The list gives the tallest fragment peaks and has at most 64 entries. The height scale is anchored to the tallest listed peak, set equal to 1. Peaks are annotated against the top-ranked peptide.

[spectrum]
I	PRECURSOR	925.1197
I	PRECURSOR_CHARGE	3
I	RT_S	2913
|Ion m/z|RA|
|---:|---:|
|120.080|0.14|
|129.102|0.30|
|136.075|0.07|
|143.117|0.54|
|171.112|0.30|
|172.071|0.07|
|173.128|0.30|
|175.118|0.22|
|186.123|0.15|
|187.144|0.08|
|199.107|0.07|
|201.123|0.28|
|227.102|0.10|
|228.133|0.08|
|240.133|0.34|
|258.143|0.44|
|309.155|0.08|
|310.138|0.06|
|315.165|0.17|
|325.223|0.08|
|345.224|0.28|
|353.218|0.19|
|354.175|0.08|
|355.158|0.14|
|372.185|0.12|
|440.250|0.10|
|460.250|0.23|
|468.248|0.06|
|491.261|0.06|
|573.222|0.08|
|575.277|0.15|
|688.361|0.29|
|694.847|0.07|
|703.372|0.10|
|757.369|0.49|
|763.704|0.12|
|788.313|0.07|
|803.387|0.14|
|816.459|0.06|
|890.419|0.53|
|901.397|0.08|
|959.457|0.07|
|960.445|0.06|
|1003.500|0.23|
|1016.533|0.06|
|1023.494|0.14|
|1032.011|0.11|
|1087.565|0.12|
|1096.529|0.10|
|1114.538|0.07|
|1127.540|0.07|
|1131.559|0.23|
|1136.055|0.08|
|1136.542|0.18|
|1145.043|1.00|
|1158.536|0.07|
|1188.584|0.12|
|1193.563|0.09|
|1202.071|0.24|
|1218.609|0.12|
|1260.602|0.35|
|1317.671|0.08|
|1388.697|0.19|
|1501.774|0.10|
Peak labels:
- a2, 143.117
- b2, 171.112
- int(IS-CO), 173.128
- y1, 175.118
- int(PE-CO), 199.107
- int(IS), 201.123
- int(PE), 227.102
- int(LN), 228.133
- b3-H2O, 240.133
- b3, 258.143
- int(SLN), 315.165
- y3, 345.224
- b4-H2O, 353.218
- int(PEQ), 355.158
- y4, 460.250
- b5-NH3, 468.248
- y5, 575.277
- y6, 688.361
- y12++, 694.847
- int(PEQW[+31.9898]SQ), 788.313
- y7, 803.387
- y8, 890.419
- y16-NH3++, 959.457
- y9, 1003.500
- y17-NH3++, 1023.494
- y17++, 1032.011
- y18++, 1096.529
- y10-NH3, 1114.538
- y10, 1131.559
- y19-NH3++, 1136.542
- y19++, 1145.043
- y20-NH3++, 1193.563
- y20++, 1202.071
- y11, 1260.602
- y12, 1388.697
- y13, 1501.774
Hits:
1) GISLNPEQW[+31.9898]SQLKEQISDIDDAVR | 85%
Molecular formula: C118H189N33O44 | Error: -7.0 ppm | Intensity explained: 72% | Source protein: Activated RNA polymerase II transcriptional coactivator p15 (SUB1, P53999) | Residues: 102-125 | Taxon: Homo sapiens

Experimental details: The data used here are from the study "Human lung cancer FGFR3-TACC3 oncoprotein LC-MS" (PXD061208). The sample analysed here came from Homo sapiens. Conditions of this sample: strain: A549; material: cell lysate immunoprecipitate; genotype: FGFR3 overexpression; extract: anti-FLAG immunoprecipitation. Peptides were produced with trypsin as the protease. MS2 spectra: HCD, acquired on Orbitrap Exploris 480.